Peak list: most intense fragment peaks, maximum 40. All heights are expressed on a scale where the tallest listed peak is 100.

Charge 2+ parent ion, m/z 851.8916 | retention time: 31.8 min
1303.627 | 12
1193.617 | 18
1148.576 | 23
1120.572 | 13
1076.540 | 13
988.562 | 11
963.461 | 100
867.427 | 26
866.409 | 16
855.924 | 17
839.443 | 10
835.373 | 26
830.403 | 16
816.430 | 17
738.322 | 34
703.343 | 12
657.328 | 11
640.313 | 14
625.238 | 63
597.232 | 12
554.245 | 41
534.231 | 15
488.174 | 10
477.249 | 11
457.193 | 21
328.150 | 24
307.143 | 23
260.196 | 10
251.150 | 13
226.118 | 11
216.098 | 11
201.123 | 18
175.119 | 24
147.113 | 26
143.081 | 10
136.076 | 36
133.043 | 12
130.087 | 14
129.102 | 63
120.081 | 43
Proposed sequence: AAEEEDEILYTYTR
Confidence in the match: 0.90
PTMs: none | Calculated mass: 1701.7734 Da | Matched intensity: 11% | Bond coverage: 4 of 13 | Measured neutral mass: 1701.769 Da
What each peak is:
* 136.076 = imm Y
* 143.081 = b2
* 175.119 = y1
* 703.343 = y5
* 816.430 = y6

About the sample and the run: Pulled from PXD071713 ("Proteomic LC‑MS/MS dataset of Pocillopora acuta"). The sample was obtained from Pocillopora acuta. The sample: material: whole larvae (pool of 10); time: planula larva. The enzyme used for digestion was trypsin. MS2 spectra: HCD, acquired on Q Exactive HF.